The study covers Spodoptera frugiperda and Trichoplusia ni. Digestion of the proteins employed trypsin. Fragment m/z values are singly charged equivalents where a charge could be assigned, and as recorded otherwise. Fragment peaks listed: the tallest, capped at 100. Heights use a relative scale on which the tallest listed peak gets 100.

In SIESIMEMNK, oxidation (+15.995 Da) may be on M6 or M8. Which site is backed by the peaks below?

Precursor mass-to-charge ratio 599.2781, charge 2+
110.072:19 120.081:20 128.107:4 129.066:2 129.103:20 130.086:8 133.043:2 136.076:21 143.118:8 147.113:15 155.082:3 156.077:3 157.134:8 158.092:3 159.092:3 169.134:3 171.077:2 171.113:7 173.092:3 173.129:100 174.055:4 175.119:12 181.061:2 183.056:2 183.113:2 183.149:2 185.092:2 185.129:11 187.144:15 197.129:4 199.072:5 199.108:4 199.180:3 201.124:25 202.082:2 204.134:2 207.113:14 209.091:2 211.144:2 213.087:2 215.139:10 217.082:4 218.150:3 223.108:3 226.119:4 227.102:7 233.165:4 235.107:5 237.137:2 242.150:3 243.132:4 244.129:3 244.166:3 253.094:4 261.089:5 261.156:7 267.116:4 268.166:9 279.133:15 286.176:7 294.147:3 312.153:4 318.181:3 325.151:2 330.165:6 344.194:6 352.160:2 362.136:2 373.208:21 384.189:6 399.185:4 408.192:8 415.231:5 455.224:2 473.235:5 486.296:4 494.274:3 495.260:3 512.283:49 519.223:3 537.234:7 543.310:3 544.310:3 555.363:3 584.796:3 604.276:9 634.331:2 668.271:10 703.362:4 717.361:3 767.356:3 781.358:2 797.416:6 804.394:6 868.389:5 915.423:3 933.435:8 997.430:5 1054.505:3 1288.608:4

M8 bears the modification, and the peptide is SIESIMEM[Oxidation]NK. y3 at 408.192 and y4 at 537.234 can be matched with the modification on M8, but not with it on M6.

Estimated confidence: 99%
Peak labels: y1-18 129.103; y1-17 130.086; y1 147.113; a2 173.129; b2-18 183.113; b2 201.124; y2-17 244.129; y2 261.156; b3-18 312.153; b3 330.165; y3-64 344.194; b4-18 399.185; y3 408.192; y4-64 473.235; y4-18 519.223; y4 537.234; y5-64 604.276; y5 668.271; y6-64 717.361; y6 781.358; y7-64 804.394; y7 868.389; y8-64 933.435; y8 997.430